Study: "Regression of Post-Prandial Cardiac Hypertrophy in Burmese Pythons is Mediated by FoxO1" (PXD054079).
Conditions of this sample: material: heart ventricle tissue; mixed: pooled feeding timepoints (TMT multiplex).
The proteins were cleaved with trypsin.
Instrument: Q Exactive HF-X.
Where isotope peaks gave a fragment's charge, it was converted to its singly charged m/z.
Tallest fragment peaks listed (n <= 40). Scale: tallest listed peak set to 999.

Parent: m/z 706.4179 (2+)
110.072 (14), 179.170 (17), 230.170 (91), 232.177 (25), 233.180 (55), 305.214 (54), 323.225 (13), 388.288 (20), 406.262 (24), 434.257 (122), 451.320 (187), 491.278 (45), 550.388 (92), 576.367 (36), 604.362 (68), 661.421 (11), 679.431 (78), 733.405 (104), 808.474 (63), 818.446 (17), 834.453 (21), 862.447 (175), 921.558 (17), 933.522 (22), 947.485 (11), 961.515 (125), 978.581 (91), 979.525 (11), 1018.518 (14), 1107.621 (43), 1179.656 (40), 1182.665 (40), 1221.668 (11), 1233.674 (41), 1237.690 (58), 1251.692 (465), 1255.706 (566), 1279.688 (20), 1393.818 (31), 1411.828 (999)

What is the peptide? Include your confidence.
(+304.21)-EGLEEVK(+304.21)
ID confidence: 0.99
Lower-ranked matches: none

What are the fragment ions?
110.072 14 unassigned
179.170 17 unassigned
230.170 91 unassigned
232.177 25 unassigned
233.180 55 unassigned
305.214 54 cleaved tag
323.225 13 unassigned
388.288 20 unassigned
406.262 24 a1
434.257 122 b1
451.320 187 y1
491.278 45 b2
550.388 92 y2
576.367 36 a3
604.362 68 b3
661.421 11 y3-H2O
679.431 78 y3
733.405 104 b4
808.474 63 y4
818.446 17 unassigned
834.453 21 a5
862.447 175 b5
921.558 17 y5
933.522 22 a6
947.485 11 unassigned
961.515 125 b6
978.581 91 y6
979.525 11 unassigned
1018.518 14 unassigned
1107.621 43 unassigned
1179.656 40 unassigned
1182.665 40 unassigned
1221.668 11 unassigned
1233.674 41 unassigned
1237.690 58 unassigned
1251.692 465 unassigned
1255.706 566 unassigned
1279.688 20 unassigned
1393.818 31 unassigned
1411.828 999 precursor

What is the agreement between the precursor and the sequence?
The error is -0.2 ppm, given a calculated m/z of 706.4180.

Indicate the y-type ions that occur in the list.
y1, y2, y3, y4, y5 and y6.

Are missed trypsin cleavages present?
None present.